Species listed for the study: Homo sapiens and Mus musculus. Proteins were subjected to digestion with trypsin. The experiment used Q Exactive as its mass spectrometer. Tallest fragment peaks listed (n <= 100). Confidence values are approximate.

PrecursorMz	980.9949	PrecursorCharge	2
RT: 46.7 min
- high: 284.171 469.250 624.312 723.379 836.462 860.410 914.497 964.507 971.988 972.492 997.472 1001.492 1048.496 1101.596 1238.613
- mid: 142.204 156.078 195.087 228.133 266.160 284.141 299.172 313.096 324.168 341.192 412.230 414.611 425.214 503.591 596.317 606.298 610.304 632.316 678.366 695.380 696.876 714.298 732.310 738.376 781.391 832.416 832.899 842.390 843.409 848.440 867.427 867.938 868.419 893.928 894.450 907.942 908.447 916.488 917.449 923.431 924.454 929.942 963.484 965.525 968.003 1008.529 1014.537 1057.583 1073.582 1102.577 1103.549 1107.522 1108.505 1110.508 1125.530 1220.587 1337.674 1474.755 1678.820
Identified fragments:
  284.171 y2
  341.192 y3
  412.230 y4
  469.250 y5
  632.316 y6
  860.410 y8
  997.472 y9
  1125.530 y10
  1238.613 y11
  1337.674 y12
  1474.755 y13
  781.391 y14(2+)
  867.427 y16(2+)
  924.454 y17(2+)
  228.133 b2
  299.172 b3
  624.312 b6
  723.379 b7
  836.462 b8
  964.507 b9
  1101.596 b10
  907.942 b17(2+)
  266.160 y2-H2O
  324.168 y3-NH3
  1108.505 y10-NH3
  606.298 b6-H2O
  596.317 a6
  695.380 a7
  1073.582 a10
  971.988 prec-H2O(2+)
  972.492 prec-NH3(2+)
  195.087 internal GH
  425.214 internal TSHV
  908.447 b17(2+) iso1
Proposed peptide: INATSHVIQHPMYGAGHK (98%)
Chemical formula: C86H133N27O24S
Calculated mass: 1959.9737 Da
Precursor mass error: +0.8 ppm
Order not shown by the fragments: P11-M12